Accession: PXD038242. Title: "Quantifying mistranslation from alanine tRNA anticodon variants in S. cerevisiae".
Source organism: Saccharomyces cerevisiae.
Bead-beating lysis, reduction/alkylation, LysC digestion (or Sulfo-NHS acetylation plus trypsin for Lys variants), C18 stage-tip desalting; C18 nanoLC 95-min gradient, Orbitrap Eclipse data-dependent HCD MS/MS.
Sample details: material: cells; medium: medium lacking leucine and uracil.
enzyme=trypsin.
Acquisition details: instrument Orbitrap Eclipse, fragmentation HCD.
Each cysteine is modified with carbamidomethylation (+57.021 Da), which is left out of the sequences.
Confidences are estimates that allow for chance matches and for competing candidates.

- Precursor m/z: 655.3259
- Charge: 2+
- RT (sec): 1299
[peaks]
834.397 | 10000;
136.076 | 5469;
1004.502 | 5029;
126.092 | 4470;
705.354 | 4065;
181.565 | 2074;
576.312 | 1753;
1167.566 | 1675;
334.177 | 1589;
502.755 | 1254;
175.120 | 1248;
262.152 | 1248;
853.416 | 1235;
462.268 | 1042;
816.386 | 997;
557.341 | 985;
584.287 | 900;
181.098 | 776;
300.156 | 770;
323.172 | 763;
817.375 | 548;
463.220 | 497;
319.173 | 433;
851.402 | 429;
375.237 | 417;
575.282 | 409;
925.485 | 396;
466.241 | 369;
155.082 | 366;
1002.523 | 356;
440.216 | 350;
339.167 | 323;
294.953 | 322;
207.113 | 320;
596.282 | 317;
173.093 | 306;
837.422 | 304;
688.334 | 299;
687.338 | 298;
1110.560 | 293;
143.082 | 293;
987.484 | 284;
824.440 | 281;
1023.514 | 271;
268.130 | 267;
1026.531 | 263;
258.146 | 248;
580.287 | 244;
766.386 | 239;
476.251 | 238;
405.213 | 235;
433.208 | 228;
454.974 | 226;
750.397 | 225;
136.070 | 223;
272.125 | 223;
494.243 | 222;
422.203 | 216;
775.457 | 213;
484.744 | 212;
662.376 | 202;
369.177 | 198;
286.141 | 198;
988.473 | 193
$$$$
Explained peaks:
834.397	y7
136.076	Imm-Y
1004.502	y8
126.092	Imm-K(ac)-NH3
705.354	y6
576.312	y5
1167.566	y9
334.177	internal YK[+42.0106]
502.755	y8^2+
175.120	y1
262.152	y2
462.268	y4
816.386	y7-H2O
584.287	y9^2+
300.156	internal K[+42.0106]E
817.375	y7-NH3
463.220	internal YK[+42.0106]E
375.237	y3
575.282	y9-H2O^2+
688.334	y6-NH3
687.338	y6-H2O
143.082	b2
987.484	y8-NH3
476.251	b4
405.213	internal AYK[+42.0106]
494.243	y8-NH3^2+
Matches:
  AAYK[+42.0106]EENSISR (0.99)
PTMs: acetylation on K4
Monoisotopic mass: 1308.6310 Da
Bonds covered: 9 of 10
Observed mass: 1308.637 Da
Residues whose order the peaks leave open: none